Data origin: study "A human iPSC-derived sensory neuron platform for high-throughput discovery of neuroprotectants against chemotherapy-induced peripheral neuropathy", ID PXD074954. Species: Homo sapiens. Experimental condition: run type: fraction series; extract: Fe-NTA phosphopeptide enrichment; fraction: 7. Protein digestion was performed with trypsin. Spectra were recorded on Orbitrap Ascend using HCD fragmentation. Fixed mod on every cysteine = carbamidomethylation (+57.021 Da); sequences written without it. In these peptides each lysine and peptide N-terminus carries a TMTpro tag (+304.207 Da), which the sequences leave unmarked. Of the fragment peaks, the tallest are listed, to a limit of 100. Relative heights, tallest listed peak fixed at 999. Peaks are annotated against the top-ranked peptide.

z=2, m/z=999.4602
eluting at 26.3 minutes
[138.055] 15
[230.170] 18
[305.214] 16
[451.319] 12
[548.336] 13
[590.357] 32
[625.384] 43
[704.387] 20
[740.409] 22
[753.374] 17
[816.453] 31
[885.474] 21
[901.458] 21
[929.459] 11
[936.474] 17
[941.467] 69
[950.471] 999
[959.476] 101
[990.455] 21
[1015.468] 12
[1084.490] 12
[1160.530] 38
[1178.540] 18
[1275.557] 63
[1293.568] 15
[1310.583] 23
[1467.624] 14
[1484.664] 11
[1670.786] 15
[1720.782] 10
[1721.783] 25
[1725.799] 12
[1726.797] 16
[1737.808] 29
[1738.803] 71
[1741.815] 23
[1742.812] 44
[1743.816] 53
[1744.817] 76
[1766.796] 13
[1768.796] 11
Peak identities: 305.214 is tag ion | 451.319 is y1+ | 590.357 is b2+ | 625.384 is y3+ | 740.409 is y4+ | 816.453 is b4+ | 885.474 is b5-H3PO4+ | 950.471 is precursor-H3PO4++ | 990.455 is precursor-H2O++ | 1015.468 is y6+ | 1084.490 is y7-H3PO4+ | 1160.530 is b7-H3PO4+ | 1275.557 is b8-H3PO4+ | 1310.583 is y9-H3PO4+
Ranked matches: {"ERPES(ph)CDDSSK": 0.99}
PTMs: phosphorylation on S5; Calculated monoisotopic mass: 1996.9058 Da; Error: +0.0 ppm; Matched intensity: 64%; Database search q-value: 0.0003; Protein match: Neuron navigator 1 (NAV1, Q8NEY1); Position in protein: 503-513; Precursor neutral mass: 1996.906 Da